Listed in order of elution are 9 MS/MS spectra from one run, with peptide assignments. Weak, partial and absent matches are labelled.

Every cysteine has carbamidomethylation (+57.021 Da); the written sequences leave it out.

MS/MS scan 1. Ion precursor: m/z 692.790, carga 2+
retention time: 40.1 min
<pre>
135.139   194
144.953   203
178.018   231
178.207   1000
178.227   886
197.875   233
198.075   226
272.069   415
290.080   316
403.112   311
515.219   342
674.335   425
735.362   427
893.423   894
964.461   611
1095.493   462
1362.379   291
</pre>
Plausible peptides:
* ECMAGTSGSEEVK (prob. 90%)
Explained intensity: 46%
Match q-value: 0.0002
Peaks accounted for: 272.07 (b2-H2O), 290.08 (b2), 403.11 (b3-H2O), 735.36 (y7), 893.42 (y9), 964.46 (y10), 1095.49 (y11)

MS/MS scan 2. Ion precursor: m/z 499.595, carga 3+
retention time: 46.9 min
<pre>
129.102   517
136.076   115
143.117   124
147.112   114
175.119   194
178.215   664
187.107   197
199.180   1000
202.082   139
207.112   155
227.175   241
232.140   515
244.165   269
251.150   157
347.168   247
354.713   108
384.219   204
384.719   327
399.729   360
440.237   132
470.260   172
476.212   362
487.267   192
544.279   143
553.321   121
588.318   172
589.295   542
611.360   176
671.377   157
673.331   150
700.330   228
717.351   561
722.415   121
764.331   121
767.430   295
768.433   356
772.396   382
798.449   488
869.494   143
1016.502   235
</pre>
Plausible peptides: no reliable match

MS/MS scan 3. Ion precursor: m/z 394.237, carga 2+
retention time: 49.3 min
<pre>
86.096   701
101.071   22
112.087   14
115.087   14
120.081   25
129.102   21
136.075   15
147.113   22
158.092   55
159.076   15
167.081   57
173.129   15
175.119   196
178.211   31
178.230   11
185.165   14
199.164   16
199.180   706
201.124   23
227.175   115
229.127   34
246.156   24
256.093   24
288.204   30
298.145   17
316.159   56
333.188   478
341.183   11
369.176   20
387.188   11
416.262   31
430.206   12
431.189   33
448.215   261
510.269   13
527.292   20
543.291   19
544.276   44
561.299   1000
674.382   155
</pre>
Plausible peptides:
* LILDSAR (prob. 98%)
Explained intensity: 90%
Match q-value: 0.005
Peaks accounted for: 86.10 (imm L/I), 112.09 (imm R-NH3), 158.09 (y1-NH3), 159.08 (internal SA), 175.12 (y1), 199.18 (a2), 227.18 (b2), 229.13 (y2-NH3), 246.16 (y2), 316.16 (y3-NH3), 333.19 (y3), 387.19 (internal LDSA), 430.21 (y4-H2O), 431.19 (y4-NH3), 448.22 (y4), 543.29 (y5-H2O), 544.28 (y5-NH3), 561.30 (y5), 674.38 (y6)

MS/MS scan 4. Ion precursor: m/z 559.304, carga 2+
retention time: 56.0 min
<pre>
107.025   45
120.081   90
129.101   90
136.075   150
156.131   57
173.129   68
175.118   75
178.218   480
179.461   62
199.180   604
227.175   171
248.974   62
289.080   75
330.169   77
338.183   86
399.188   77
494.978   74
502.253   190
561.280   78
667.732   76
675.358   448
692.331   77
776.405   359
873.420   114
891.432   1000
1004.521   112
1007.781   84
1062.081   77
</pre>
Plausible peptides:
* IIDTPQFQR (prob. 95%)
Explained intensity: 63%
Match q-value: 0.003
Peaks accounted for: 120.08 (imm F), 175.12 (y1), 199.18 (a2), 227.18 (b2), 338.18 (y5++), 561.28 (y4-NH3), 675.36 (y5), 776.41 (y6), 873.42 (y7-H2O), 891.43 (y7), 1004.52 (y8)

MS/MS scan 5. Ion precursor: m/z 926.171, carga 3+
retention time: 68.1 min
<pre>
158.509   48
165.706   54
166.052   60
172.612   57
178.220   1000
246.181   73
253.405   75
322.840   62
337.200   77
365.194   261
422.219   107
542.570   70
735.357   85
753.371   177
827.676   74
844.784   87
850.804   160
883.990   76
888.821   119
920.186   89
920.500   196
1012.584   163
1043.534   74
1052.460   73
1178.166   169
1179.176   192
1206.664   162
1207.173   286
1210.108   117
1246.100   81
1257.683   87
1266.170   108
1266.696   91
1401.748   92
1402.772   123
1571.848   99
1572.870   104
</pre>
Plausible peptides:
* LGGHGPSFPLK[GG]GITEQQKEGLEIVK (prob. 80%)
* LGGHGPSFPLKGITEQQK[GG]EGLEIVK (prob. 5%)
Localization is not certain.
Peaks accounted for for the first candidate: 246.18 (y2), 337.20 (a4), 365.19 (b4), 422.22 (b5), 735.36 (b8-H2O), 753.37 (b8), 920.19 (parent-H2O+++), 920.50 (parent-NH3+++), 1012.58 (y17++), 1178.17 (y20++), 1206.66 (y21++), 1207.17 (y21++ isotope), 1266.17 (b23++), 1266.70 (y22-NH3++), 1401.75 (y12), 1571.85 (y14)

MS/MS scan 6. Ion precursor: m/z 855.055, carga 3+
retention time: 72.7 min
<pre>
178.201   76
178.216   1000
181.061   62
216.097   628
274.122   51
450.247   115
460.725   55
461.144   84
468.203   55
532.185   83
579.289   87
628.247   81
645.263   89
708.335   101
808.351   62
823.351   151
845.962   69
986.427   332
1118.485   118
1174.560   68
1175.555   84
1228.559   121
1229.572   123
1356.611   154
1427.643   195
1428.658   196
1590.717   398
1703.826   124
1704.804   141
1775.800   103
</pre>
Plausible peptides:
* SQICDNAALYAQK[GG]YDEEFQR (prob. 99%)
Explained intensity: 59%
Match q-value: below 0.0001
Peaks accounted for: 216.10 (b2), 274.12 (internal IC), 450.25 (y3), 461.14 (internal CDNA), 579.29 (y4), 708.34 (y5), 823.35 (y6), 986.43 (y7), 1118.49 (b10-H2O), 1228.56 (y8), 1229.57 (y19-H2O++), 1356.61 (y9), 1427.64 (y10), 1428.66 (y10 isotope), 1590.72 (y11), 1703.83 (y12)

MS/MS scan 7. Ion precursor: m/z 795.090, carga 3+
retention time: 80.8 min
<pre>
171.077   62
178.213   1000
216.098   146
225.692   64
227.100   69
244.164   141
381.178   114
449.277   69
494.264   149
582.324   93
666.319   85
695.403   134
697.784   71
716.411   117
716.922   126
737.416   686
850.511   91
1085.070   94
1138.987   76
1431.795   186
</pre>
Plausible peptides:
* TNPEYIYAPLK[GG]EIPPADIPK (prob. 90%)
Explained intensity: 48%
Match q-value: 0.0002
Peaks accounted for: 216.10 (b2), 244.16 (y2), 381.18 (internal PPAD), 582.32 (internal PLK[GG]E), 695.40 (internal PLK[GG]EI), 716.41 (y12++), 737.42 (y7), 850.51 (y8), 1431.80 (y12)

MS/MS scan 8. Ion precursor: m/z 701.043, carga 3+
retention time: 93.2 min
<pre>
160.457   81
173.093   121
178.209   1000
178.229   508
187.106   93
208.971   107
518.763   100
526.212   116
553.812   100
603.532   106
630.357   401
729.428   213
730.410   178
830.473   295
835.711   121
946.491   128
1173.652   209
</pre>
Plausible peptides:
* EADLDVATITK[GG]TVVENIR (prob. 60%)
* none of these (prob. 40%)
Peaks accounted for: 173.09 (a2), 526.21 (b5-H2O), 630.36 (y5), 729.43 (y6), 830.47 (y7), 1173.65 (y9)

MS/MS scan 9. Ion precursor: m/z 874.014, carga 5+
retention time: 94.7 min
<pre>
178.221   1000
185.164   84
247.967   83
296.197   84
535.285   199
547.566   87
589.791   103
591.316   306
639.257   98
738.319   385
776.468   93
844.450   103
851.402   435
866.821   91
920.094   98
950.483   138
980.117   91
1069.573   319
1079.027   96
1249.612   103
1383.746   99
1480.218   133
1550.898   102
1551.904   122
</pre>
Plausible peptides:
* NHSEGGGVIVNNTESILMSYDHVELTFNDM[Oxidation]K[GG]NVPEAFK (prob. 30%)
* NHSEGGGVIVNNTESILM[Oxidation]SYDHVELTFNDMK[GG]NVPEAFK (prob. 30%)
* none of these (prob. 40%)
Localization is not certain.
Peaks accounted for for the first candidate: 589.79 (b12++), 591.32 (y5), 639.26 (b7), 738.32 (b8), 851.40 (b9), 920.09 (y22+++), 950.48 (b10)

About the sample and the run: Material from Homo sapiens was analysed. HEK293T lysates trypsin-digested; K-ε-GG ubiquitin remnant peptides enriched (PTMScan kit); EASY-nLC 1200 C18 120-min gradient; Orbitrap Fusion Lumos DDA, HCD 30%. Conditions of this sample: strain: HEK293T; material: cells; genotype: mysterin RING finger and ATPase mutant (H4014N/K2426A/K2775A) overexpression; extract: K-ε-GG ubiquitin remnant peptide enrichment. The peptides result from digestion with trypsin. MS instrument: Orbitrap Fusion Lumos | fragmentation: HCD.